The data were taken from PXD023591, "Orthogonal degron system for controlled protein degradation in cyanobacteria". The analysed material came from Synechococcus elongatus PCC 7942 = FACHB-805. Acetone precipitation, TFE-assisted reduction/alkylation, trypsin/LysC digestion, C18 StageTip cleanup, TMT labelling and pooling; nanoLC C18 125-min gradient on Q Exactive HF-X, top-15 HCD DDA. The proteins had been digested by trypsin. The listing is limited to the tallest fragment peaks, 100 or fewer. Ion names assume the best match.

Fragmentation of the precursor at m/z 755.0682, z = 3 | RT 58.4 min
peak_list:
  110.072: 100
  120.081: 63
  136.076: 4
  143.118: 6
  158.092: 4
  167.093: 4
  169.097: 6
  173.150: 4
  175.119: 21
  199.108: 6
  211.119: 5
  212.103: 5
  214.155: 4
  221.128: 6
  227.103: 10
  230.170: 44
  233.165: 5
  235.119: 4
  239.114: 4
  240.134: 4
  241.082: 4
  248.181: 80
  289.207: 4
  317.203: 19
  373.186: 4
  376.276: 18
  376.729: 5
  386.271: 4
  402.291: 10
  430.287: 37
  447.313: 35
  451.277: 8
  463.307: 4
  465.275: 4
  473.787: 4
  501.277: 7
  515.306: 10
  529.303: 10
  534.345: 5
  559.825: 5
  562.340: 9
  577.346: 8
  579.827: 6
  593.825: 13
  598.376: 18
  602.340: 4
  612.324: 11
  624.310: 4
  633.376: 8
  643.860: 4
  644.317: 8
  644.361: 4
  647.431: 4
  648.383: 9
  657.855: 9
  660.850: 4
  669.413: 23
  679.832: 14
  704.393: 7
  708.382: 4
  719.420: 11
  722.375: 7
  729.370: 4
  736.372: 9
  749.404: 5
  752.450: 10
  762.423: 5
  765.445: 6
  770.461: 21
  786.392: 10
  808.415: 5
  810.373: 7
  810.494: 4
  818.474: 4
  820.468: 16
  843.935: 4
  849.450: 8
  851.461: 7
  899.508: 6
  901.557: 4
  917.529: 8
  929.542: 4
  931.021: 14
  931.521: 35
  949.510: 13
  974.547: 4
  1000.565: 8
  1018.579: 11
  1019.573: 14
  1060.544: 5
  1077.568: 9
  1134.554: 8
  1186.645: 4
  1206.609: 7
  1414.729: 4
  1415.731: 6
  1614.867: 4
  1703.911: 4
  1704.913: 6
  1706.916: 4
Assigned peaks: y1+ (175.119); y5+ (577.346); y6+ (648.383); y7+ (719.420); y8+ (820.468); y9+ (949.510); y10+ (1077.568); y11+ (1206.609); b1+ (386.271); b6+ (929.542); b6++ (465.275); b7++ (529.303); b8+ (1186.645); b8++ (593.825); b9++ (657.855); b10++ (722.375); b12++ (808.415); b13++ (843.935); y1-NH3+ (158.092); y10-NH3+ (1060.544); b5-NH3+ (765.445); precursor-NH3+++ (749.404); imm F (120.081); whole tag (230.170)
Rank 1: [TMT6plex]-RPELGFQEQETAAFIAAR
Estimated probability: 99%
Error: -5.8 ppm
Cleavages seen: 10 of 17
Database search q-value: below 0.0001
Measured neutral mass: 2262.183 Da
Stretches of unproven order: P2-F6, F14-A17